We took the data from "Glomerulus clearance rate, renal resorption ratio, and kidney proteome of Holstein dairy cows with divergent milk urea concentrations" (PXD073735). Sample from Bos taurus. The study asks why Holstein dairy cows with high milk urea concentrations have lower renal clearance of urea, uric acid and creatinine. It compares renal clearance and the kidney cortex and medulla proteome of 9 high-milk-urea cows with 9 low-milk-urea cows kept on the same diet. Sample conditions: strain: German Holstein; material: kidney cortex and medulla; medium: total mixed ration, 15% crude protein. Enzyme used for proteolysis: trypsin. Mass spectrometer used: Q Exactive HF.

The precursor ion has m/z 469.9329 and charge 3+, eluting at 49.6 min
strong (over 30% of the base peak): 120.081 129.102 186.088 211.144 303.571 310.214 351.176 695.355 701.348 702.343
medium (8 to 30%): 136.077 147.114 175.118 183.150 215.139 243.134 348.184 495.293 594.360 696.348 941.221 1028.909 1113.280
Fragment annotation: y1 +K at 147.114, y6 at 701.348, y6^2+ at 351.176, b2 +AN at 186.088, b5 +VPL at 495.293, b6 +V at 594.360, y1-H2O at 129.102, int VPL at 310.214
Proposed sequence: ANVPLVIPAEEQK
Reliability: highly likely
PTMs: none; Matched intensity: 46%; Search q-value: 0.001; Protein match: Unconventional myosin-VIIb (MYO7B, A0AAA9T0J5); Protein positions: 880-892; Species: Bos taurus; Neutral mass: 1406.777 Da; Order taken from the database: A1-N2, V3-L5, P8-Q12